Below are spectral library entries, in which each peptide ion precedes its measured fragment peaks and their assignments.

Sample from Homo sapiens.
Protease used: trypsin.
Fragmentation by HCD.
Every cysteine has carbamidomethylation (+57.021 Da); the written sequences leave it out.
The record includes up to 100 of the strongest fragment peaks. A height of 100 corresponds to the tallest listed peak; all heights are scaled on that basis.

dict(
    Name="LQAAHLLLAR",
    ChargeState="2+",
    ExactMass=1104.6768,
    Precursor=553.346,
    masses=[101.071,110.072,112.088,120.081,122.072,129.103,130.086,131.118,133.043,136.076,143.118,147.113,155.082,158.092,159.092,173.129,175.119,185.166,197.165,199.181,200.103,201.124,207.115,208.097,209.104,213.160,221.742,223.156,225.124,227.176,233.166,235.108,242.150,242.186,246.156,246.182,251.151,261.162,270.182,271.141,277.155,280.141,313.188,322.185,333.179,359.241,361.739,388.185,391.173,393.224,397.257,398.166,402.271,423.236,432.775,444.210,447.201,459.295,461.236,464.225,472.326,476.280,485.201,487.799,488.296,493.291,496.800,504.269,506.311,521.283,528.314,532.291,535.828,560.299,574.323,585.410,591.305,614.260,617.365,619.387,622.285,650.279,652.306,661.352,710.291,722.468,748.385,779.395,780.389,793.508,836.454,864.544,873.387,877.451,892.472,895.455,975.571,992.604,1008.546,1011.541],
    heights=[4,30,3,55,2,62,7,42,8,9,6,11,4,5,3,6,33,100,2,22,4,3,9,6,6,52,10,4,16,6,11,5,44,23,8,7,7,2,5,3,6,10,24,2,3,11,23,4,8,5,9,4,3,5,9,6,5,22,7,6,31,5,3,18,27,4,2,6,6,5,3,3,9,7,19,37,2,3,10,6,6,3,7,23,3,45,40,12,2,39,17,85,8,8,9,61,5,8,8,5],
    annotation=["immonium Q","immonium H","immonium R-NH3","","","","","","","","","","","y1-NH3","","","y1","","","","","","","","","","","","b2-NH3","","","","b2","","y2","","","","","internal QAA","","internal AAH","b3","","","y3","y6++","","","internal AAHL","y7++","","","","y8++","","","","","","y4","","","","y9-NH3++","a5","y9++","","","b5","","","","","","y5","","","","","","","","","","y6","","","","y7","","y8","","","","","y9-NH3","y9","",""]
)
Estimated confidence: secure

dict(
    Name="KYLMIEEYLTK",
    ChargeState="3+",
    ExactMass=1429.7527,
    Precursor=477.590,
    masses=[110.862,125.353,129.102,130.086,136.076,147.113,179.302,188.117,197.165,214.424,215.140,230.150,245.131,246.951,248.160,263.361,361.245,405.250,454.975,464.969,518.279,524.311,536.289,635.341,649.375,653.352,764.380,782.396,783.389,950.237,1132.709],
    heights=[3,3,17,5,23,9,3,3,4,3,4,8,4,4,41,4,25,21,4,8,8,23,100,6,26,42,17,49,29,5,5],
    annotation=["","","y1-H2O","y1-NH3","immonium Y","y1","","","","","internal LT","y2-H2O","internal LM","","y2","","y3","b3","","","b4-H2O","y4","b4","y5-H2O","b5","y5","y6-H2O","y6","","",""]
)
Estimated confidence: secure

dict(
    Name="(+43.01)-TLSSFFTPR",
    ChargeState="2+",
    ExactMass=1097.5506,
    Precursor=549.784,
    masses=[143.118,143.984,145.060,147.372,154.728,163.995,169.097,169.134,169.878,171.113,175.119,183.150,187.144,197.129,215.139,220.020,240.134,245.185,245.874,255.145,258.144,267.563,272.170,284.160,286.404,313.150,327.166,332.360,337.216,373.219,396.188,398.676,399.912,414.196,416.256,429.305,502.277,519.279,520.287,541.340,559.245,624.859,667.356,720.321,745.067,745.229,747.438,754.389,797.388,805.403,823.400,835.474,841.419,846.519,932.547,954.500,971.489],
    heights=[3,2,6,2,2,2,2,4,2,3,11,2,26,4,6,3,47,5,2,11,6,4,17,3,3,6,11,4,3,16,11,3,3,6,4,4,4,4,41,13,23,3,30,3,3,3,6,57,5,14,5,4,100,4,4,20,3],
    annotation=["","","b1","","","","","","","","y1","","","","","","b2-H2O","","","y2-NH3","b2","","y2","","","","b3-H2O","","","y3","internal FFT","","","b4-H2O","","","y4-H2O","","y4","","","","y5","","","","","y6","","","","","y7","","","y8",""]
)
Estimated confidence: secure

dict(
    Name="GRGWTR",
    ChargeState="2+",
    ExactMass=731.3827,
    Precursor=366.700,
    masses=[112.088,115.087,116.071,120.081,125.107,125.253,130.066,134.046,137.998,138.067,140.083,142.068,142.775,155.083,158.093,173.133,175.088,175.120,180.078,184.018,186.389,197.105,199.059,205.951,214.131,235.040,243.175,247.962,253.142,259.140,263.035,271.153,276.167,283.480,284.013,291.956,303.103,329.678,330.113,348.122,358.195,386.258,425.010,429.233,457.233,462.249,514.255,519.268,530.286,540.272,558.283,576.292],
    heights=[9,12,9,4,4,3,21,13,3,4,9,4,3,13,39,4,6,83,4,10,5,52,9,32,25,59,8,26,26,12,11,5,14,5,6,6,13,7,44,53,8,6,6,7,11,9,9,100,9,23,12,10],
    annotation=["immonium R-NH3","","","","","","","","","","","","","","y1-NH3","","","y1","","","","b2-NH3","","","b2","","","","b3-H2O","y2-NH3","","b3","y2","","","","","y5-NH3++","","","","","","","b4","y3","","y4","a5","b5-H2O","b5",""]
)
Estimated confidence: probable